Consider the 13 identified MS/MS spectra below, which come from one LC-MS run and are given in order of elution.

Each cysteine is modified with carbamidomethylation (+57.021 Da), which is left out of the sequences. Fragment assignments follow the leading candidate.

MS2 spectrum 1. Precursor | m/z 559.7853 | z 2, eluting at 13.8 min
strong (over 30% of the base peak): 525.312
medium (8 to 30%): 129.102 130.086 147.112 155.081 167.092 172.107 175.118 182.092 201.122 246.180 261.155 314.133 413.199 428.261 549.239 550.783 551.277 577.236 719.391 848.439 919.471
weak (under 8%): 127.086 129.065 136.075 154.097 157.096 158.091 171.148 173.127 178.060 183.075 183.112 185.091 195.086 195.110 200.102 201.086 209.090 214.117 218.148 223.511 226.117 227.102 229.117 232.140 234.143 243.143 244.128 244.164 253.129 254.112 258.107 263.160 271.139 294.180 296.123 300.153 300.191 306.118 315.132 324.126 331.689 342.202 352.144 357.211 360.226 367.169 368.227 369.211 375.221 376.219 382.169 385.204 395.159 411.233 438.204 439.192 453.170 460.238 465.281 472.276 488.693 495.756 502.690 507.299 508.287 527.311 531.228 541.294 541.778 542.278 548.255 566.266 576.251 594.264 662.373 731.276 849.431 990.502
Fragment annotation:
  525.312 y5
  129.102 internal VG-CO
  919.471 y9
  551.277 precursor-NH3++
  428.261 y4
  719.391 y7
  550.783 precursor-H2O++
  175.118 y1
  577.236 b6-NH3
  172.107 a2
  167.092 internal GH-CO
  848.439 y8
  182.092 b2-H2O
  200.102 b2
  508.287 y5-NH3
  195.086 internal GH
  232.140 y2
  662.373 y6
  576.251 b6-H2O
  253.129 b3-H2O
  594.264 b6
  271.139 b3
  157.096 internal VG
  254.112 b3-NH3
  263.160 y5++
  439.192 b5-H2O
  990.502 y10
  382.169 b4-H2O
  201.086 internal AE
  183.075 b2-NH3
  258.107 internal AEG
  331.689 y6++
  566.266 a6
  460.238 y9++
  495.756 y10++
  411.233 y4-NH3
  243.143 a3
  324.126 internal EGH
  294.180 internal PPV
  158.091 y1-NH3
  306.118 internal EGH-H2O
  195.110 internal PP
First choice: QAAEGHPPVGR [99%]
Modified residues: none; Formula: C47H75N17O15; Monoisotopic mass: 1117.5629 Da; Protein match: Cohesin subunit SA-3 (Stag3, O70576)

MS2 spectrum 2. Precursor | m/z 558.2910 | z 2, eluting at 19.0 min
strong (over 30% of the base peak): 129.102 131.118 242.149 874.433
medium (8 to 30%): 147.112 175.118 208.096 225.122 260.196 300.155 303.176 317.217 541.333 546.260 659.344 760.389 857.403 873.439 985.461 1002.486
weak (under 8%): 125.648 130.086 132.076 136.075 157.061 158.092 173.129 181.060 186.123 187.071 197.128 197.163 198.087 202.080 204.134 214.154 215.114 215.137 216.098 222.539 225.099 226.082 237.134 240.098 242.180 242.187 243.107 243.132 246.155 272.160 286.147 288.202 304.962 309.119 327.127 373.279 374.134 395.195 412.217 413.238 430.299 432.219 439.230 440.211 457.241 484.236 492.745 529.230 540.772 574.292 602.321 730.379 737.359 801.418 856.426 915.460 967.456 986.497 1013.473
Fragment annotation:
  874.433 y7
  242.149 b2
  546.260 y4
  175.118 y1
  760.389 y6
  303.176 y2
  225.122 b2-NH3
  659.344 y5
  985.461 y8-NH3
  857.403 y7-NH3
  1002.486 y8
  856.426 y7-H2O
  158.092 y1-NH3
  529.230 y4-NH3
  432.219 y3
  492.745 y8-H2O++
  243.107 internal QN
  216.098 internal NT
  215.137 internal TL
  286.147 y2-NH3
  197.128 internal TL-H2O
  214.154 a2
  439.230 b4-H2O
  440.211 b4-NH3
  198.087 internal NT-H2O
  457.241 b4
  215.114 internal QN-CO
First choice: LQNTLNEQR [99%]
Modified residues: none; Formula: C45H78N16O17; Monoisotopic mass: 1114.5731 Da; Protein match: Nuclear mitotic apparatus protein 1 (Numa1, E9Q7G0)

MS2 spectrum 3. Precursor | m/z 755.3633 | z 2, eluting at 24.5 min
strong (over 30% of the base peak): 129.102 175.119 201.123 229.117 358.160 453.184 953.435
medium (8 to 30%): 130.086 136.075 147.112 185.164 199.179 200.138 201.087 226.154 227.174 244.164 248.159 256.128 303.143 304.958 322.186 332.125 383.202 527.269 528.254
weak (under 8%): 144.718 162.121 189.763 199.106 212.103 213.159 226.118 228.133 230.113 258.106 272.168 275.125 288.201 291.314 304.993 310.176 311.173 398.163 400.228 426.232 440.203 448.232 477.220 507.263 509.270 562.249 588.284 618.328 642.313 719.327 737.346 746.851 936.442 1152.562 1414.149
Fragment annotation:
  953.435 y7
  175.119 y1
  201.123 a2
  229.117 b2
  358.160 b3
  322.186 y2
  588.284 y4
  426.232 internal EAKP
  477.220 y7++
  719.327 y5
  1152.562 y9
  746.851 precursor-NH3++
First choice: DLEAKPHMHEFR [99%]
Modified residues: none; Formula: C66H100N20O19S; Monoisotopic mass: 1508.7194 Da; Protein match: Prolyl 3-hydroxylase 1 (P3h1, Q3V1T4)

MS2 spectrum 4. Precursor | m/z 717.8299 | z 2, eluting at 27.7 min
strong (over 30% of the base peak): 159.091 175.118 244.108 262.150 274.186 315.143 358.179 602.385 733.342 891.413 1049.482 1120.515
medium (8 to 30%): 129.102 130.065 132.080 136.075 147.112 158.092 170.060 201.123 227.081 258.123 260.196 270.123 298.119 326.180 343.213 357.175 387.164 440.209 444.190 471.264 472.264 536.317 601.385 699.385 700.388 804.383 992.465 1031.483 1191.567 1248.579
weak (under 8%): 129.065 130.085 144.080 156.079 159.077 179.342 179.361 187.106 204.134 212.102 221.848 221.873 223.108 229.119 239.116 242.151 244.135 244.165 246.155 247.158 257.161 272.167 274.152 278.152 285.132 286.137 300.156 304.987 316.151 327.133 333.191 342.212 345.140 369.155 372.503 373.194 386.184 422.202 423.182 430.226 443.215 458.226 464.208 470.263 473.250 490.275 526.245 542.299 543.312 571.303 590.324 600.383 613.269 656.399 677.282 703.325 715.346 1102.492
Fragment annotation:
  175.118 y1
  733.342 y7
  262.150 y2
  159.091 imm W
  1049.482 y11
  315.143 b3
  244.108 b2
  891.413 y9
  1120.515 y12
  804.383 y8
  992.465 y10
  357.175 internal TSAP
  158.092 y1-NH3
  1248.579 y14
  1191.567 y13
  1031.483 y11-H2O
  526.245 b6-H2O
  129.065 internal GA
  386.184 b4
  464.208 y4
  613.269 b7-H2O
  159.077 internal GT
First choice: WGAAGTSAPTASDSR [99%]
Modified residues: none; Formula: C59H91N19O23; Monoisotopic mass: 1433.6535 Da; Protein match: Poly(ADP-ribose) glycohydrolase (Parg, O88622)

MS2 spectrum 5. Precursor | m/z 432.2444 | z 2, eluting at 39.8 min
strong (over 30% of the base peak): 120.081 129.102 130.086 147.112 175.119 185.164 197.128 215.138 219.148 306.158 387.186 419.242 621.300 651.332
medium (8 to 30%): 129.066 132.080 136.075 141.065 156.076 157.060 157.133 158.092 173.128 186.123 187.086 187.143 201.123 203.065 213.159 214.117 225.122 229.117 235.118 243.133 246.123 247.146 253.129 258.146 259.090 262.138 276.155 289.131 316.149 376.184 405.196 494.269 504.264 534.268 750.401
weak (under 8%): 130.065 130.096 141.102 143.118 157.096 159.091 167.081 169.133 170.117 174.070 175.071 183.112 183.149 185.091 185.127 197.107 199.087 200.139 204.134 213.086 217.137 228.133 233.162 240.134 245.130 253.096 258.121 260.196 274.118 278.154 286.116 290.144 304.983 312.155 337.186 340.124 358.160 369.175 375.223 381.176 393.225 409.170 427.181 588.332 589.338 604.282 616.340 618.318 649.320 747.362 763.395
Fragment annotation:
  185.164 a2
  120.081 imm F
  129.102 y1-H2O
  651.332 y5
  147.112 y1
  387.186 y3-H2O
  130.086 y1-NH3
  276.155 y2
  213.159 b2
  258.146 y2-H2O
  405.196 y3
  504.264 y4
  750.401 y6
  376.184 internal FVE
  358.160 internal VEE
  588.332 b5
First choice: LVFVEEK [98%]
Modified residues: none; Formula: C41H66N8O12; Monoisotopic mass: 862.4800 Da; Protein match: Sentrin-specific protease 8 (Senp8, Q9D2Z4)

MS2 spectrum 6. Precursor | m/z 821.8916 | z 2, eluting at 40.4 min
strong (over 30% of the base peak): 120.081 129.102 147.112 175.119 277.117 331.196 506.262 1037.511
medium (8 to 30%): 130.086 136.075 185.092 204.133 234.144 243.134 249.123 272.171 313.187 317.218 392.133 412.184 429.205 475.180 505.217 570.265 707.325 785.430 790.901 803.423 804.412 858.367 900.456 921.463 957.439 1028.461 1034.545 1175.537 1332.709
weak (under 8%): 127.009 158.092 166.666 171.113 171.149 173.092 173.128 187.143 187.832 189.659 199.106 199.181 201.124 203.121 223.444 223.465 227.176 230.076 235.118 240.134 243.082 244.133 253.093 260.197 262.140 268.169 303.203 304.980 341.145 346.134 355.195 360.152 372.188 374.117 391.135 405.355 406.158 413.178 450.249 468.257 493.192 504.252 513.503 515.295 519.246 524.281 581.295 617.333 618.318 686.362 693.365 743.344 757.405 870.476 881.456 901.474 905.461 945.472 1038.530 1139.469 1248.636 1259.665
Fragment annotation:
  331.196 y3
  129.102 y1-H2O
  277.117 b2
  120.081 imm F
  147.112 y1
  1037.511 y9
  249.123 a2
  234.144 y2
  1175.537 b10
  900.456 y8
  185.092 internal PS
  858.367 b7
  313.187 y3-H2O
  475.180 b4-H2O
  957.439 b8
  130.086 y1-NH3
  1028.461 b9
  785.430 y7
  253.093 internal HD
  235.118 internal HP
  493.192 b4
  686.362 y6
  171.113 internal VA
  173.128 internal SI-CO
  468.257 y4
  201.124 internal SI
  743.344 b6
  406.158 b3
  450.249 y4-H2O
First choice: FEESIHDVAFHPSK [99%]
Modified residues: none; Formula: C75H107N19O23; Monoisotopic mass: 1641.7787 Da; Protein match: Striatin (Strn, O55106)

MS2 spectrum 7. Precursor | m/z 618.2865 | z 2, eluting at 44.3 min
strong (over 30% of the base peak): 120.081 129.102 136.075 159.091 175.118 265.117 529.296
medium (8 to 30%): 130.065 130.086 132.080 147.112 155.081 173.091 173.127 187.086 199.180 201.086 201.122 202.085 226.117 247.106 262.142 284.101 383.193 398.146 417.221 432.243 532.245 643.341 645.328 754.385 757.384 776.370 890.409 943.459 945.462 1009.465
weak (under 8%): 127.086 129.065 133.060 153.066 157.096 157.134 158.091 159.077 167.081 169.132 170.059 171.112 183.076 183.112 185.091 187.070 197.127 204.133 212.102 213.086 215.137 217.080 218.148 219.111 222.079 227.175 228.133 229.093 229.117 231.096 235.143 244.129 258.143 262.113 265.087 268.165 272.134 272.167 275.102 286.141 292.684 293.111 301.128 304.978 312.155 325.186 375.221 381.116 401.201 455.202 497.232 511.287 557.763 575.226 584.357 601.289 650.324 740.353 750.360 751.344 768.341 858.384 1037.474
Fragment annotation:
  159.091 imm W
  529.296 y5
  136.075 imm Y
  265.117 a2
  129.102 y1-H2O
  147.112 y1
  757.384 y7
  383.193 internal PGLD
  262.142 y2
  130.086 y1-NH3
  943.459 y8
  643.341 y6
  432.243 y4
  740.353 y7-NH3
  511.287 y5-H2O
  375.221 y3
  293.111 b2
  286.141 internal GLD
  268.165 internal PGL
  244.129 y2-H2O
  275.102 b2-H2O
  575.226 b4-H2O
First choice: EYWNNPGLDK [99%]
Modified residues: none; Formula: C56H78N14O18; Monoisotopic mass: 1234.5619 Da; Protein match: Protein KRI1 homolog (Kri1, F6WIU1)

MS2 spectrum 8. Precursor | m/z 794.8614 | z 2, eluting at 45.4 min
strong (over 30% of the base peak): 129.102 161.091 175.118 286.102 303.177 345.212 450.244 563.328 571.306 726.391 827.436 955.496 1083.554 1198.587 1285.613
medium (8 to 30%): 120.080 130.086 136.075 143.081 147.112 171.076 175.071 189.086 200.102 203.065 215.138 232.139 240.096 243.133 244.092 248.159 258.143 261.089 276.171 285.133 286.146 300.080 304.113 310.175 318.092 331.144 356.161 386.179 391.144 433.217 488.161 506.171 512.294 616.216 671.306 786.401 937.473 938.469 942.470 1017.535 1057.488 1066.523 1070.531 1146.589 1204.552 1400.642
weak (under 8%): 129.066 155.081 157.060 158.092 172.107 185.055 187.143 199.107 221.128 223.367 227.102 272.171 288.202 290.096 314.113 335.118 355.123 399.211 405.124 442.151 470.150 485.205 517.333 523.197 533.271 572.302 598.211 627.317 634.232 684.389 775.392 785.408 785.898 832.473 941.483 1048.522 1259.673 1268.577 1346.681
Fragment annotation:
  827.436 y6
  450.244 y3
  955.496 y7
  726.391 y5
  175.118 y1
  563.328 y4
  1083.554 y8
  161.091 a2
  303.177 y2
  1198.587 y9
  286.102 b3-H2O
  1285.613 y10
  203.065 internal SD
  189.086 b2
  1066.523 y8-NH3
  1400.642 y11
  171.076 b2-H2O
  304.113 b3
  120.080 imm F
  938.469 y7-NH3
  244.092 internal DQ
  136.075 imm Y
  175.071 internal SD-CO
  506.171 b5
  433.217 y3-NH3
  488.161 b5-H2O
  391.144 b4
  300.080 internal DSD-H2O
  286.146 y2-NH3
  318.092 internal DSD
  616.216 b6-H2O
  634.232 b6
  185.055 internal SD-H2O
  533.271 y8-H2O++
  405.124 internal SDSD
  158.092 y1-NH3
  1268.577 y10-NH3
  290.096 internal SDS
First choice: TSDSDQQTYLFQR [99%]
Modified residues: none; Formula: C67H101N19O26; Monoisotopic mass: 1587.7165 Da; Protein match: Optineurin (Optn, Q8K3K8)

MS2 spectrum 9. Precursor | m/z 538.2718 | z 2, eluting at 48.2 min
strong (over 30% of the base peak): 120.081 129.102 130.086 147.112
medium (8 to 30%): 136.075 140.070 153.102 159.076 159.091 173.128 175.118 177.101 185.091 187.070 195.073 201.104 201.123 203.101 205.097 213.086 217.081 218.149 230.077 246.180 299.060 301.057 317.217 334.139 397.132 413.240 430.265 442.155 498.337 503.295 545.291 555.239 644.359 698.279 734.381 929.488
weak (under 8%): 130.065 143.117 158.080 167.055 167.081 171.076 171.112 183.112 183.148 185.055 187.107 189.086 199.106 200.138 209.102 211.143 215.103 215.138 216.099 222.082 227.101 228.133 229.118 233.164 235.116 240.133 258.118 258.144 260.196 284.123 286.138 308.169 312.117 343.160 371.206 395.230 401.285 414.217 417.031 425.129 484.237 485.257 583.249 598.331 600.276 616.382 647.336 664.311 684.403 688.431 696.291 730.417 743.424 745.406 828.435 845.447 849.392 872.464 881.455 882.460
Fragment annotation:
  147.112 y1
  130.086 y1-NH3
  129.102 y1-H2O
  317.217 y3
  503.295 y4
  246.180 y2
  555.239 b5-H2O
  213.086 b2-H2O
  203.101 a2
  159.091 imm W
  442.155 b4-H2O
  845.447 y7
  616.382 y5
  730.417 y6
  343.160 internal DNL
  371.206 internal LWA
First choice: ETDNLWAVK [99%]
Modified residues: none; Formula: C48H74N12O16; Monoisotopic mass: 1074.5346 Da; Protein match: Intermembrane lipid transfer protein VPS13C (Vps13c, Q8BX70)

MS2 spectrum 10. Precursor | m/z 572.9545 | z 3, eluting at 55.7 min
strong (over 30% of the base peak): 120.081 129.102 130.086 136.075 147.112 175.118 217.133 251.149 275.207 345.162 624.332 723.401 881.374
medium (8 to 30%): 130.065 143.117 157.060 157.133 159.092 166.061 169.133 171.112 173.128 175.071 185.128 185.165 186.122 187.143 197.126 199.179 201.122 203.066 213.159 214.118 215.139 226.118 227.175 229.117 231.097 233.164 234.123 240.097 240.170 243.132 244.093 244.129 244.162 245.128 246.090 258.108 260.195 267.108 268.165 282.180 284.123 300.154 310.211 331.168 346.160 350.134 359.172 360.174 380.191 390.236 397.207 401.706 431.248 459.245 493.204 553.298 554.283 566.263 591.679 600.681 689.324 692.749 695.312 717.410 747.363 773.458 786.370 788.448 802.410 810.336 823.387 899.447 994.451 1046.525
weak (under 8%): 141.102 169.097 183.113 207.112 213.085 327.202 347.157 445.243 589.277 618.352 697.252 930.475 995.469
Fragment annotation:
  129.102 y1-H2O
  147.112 y1
  624.332 y5
  881.374 b7
  136.075 imm Y
  130.086 y1-NH3
  275.207 y2
  723.401 y6
  251.149 b2
  810.336 b6
  380.191 b3
  994.451 b8
  553.298 y4
  390.236 y3
  350.134 internal AYD
  300.154 internal DAL
  159.092 imm W
  695.312 b5
First choice: LHEWEDALVAYDKK [99%]
Modified residues: none; Formula: C79H117N19O24; Monoisotopic mass: 1715.8519 Da; Protein match: Serine/threonine-protein kinase mTOR (Mtor, Q9JLN9)

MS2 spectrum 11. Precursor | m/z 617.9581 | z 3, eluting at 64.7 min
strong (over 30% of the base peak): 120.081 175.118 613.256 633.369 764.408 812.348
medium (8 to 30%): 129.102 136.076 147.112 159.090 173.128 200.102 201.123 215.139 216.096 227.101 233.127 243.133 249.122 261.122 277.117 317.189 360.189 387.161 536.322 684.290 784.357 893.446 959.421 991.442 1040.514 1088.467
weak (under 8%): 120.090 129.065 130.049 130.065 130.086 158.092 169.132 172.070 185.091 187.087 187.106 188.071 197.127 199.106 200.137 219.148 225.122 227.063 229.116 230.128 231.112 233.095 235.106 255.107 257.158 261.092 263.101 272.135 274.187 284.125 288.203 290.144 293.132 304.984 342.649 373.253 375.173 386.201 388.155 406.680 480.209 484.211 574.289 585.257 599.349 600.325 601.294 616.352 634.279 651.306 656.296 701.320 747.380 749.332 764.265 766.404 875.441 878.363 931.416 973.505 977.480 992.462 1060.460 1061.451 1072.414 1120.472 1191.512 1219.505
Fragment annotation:
  633.369 y5
  120.081 imm F
  175.118 y1
  812.348 b7
  613.256 b5
  764.408 y6
  893.446 y7
  1088.467 b9
  684.290 b6
  1040.514 y8
  387.161 b3
  317.189 y5++
  277.117 internal FE
  536.322 y4
  227.101 internal PE
  233.127 internal PY-CO
  249.122 internal FE-CO
  136.076 imm Y
  261.122 internal PY
  784.357 a7
  360.189 internal PYV
  200.102 internal AQ
  959.421 b8
  342.649 b6++
  585.257 a5
  656.296 a6
  373.253 y3
  1060.460 a9
  158.092 y1-NH3
  274.187 y2
  199.106 internal PE-CO
  257.158 y2-NH3
  233.095 internal EM-CO
  1219.505 b10
  875.441 y7-H2O
  484.211 b4
  406.680 b7++
  272.135 b2
  1191.512 a10
  616.352 y5-NH3
  480.209 b8++
  747.380 y6-NH3
  255.107 b2-NH3
  261.092 internal EM
First choice: DRDPEAQFEMPYVVR [99%]
Modified residues: none; Formula: C81H122N22O26S; Monoisotopic mass: 1850.8621 Da; Protein match: Protein arginine N-methyltransferase 5 (Prmt5, Q8CIG8)

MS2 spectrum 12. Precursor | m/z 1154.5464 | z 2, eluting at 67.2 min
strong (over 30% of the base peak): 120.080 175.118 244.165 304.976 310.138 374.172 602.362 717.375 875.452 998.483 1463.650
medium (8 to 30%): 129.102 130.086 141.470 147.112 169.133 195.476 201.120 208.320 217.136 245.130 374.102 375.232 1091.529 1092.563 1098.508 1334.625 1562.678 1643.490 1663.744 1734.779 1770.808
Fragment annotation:
  602.362 y6
  1463.650 y14
  175.118 y1
  374.172 b3
  717.375 y7
  875.452 y9
  201.120 internal LS
  1663.744 y16
  1091.529 y11
  1334.625 y13
  375.232 y3
  245.130 b2
  217.136 a2
  1734.779 y17
First choice: LMELSATVENETDTGDAGVSLR [99%]
Modified residues: none; Formula: C94H158N26O39S; Monoisotopic mass: 2307.0900 Da; Protein match: Centrosomal protein of 170 kDa (Cep170, Q6A065)

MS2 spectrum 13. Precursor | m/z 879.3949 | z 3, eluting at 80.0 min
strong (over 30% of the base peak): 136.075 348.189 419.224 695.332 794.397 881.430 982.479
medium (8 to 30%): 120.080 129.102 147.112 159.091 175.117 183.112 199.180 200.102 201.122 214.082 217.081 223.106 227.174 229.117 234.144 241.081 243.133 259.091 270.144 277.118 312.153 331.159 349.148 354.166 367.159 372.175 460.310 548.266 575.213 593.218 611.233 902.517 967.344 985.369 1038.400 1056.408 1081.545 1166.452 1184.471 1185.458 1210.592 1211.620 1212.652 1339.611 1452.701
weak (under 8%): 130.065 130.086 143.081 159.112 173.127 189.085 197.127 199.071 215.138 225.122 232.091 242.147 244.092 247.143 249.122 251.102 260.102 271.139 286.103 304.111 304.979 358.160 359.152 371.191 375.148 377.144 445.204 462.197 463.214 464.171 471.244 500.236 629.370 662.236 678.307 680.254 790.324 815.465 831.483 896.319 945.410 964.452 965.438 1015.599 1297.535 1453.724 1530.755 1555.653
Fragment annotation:
  695.332 y6
  982.479 y9
  881.430 y8
  419.224 y4
  136.075 imm Y
  348.189 y3
  794.397 y7
  1081.545 y10
  548.266 y5
  1210.592 y11
  243.133 internal LE
  259.091 internal EE
  147.112 y1
  372.175 internal LEE
  120.080 imm F
  1184.471 b12
  1339.611 y12
  234.144 y2
  214.082 b3-H2O
  201.122 internal VT
  129.102 y1-H2O
  277.118 internal FE
  241.081 internal EE-H2O
  200.102 internal AQ
  985.369 b10
  183.112 internal VT-H2O
  593.218 b6-H2O
  223.106 internal SY-CO
  217.081 internal SE
  1452.701 y13
  354.166 internal LEE-H2O
  331.159 y3-NH3
  229.117 internal EV
  1166.452 b12-H2O
  1038.400 b11-H2O
  1056.408 b11
  611.233 b6
  225.122 internal LE-H2O
  130.086 y1-NH3
  1555.653 b15
  249.122 internal FE-CO
  199.071 internal SE-H2O
  215.138 internal LE-CO
  173.127 internal VT-CO
  232.091 b3
  371.191 internal QLE
  680.254 b7-H2O
  678.307 y6-NH3
  286.103 internal SES-H2O
  359.152 internal SEAA
  500.236 internal QLEE
  143.081 internal AA
  896.319 b9-H2O
  375.148 internal SSEA
  377.144 b4-H2O
  247.143 internal VF
  462.197 internal FEAN
  189.085 internal TS
  463.214 internal SVFE
  251.102 internal SY
  271.139 internal AAQ
  304.111 internal SES
  464.171 b5-H2O
  242.147 internal QL
  358.160 internal EEV
  471.244 internal LEEV
  1297.535 b13
First choice: GSSYSESSEAAQLEEVTSVFEANSK [99%]
Modified residues: none; Formula: C110H170N28O47; Monoisotopic mass: 2635.1773 Da; Protein match: Wings apart-like protein homolog (Wapl, Q65Z40)
Looks chimeric with: LLDDNGNIAEELSILK (2+), giving b2 227.174, y4 460.310, y7 831.483, y8 902.517, y9 1015.599, y14 1530.755

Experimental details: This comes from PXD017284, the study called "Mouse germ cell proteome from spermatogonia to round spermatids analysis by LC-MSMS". Organism: Mus musculus. Proteolysis: trypsin. Setup: Q Exactive HF, HCD.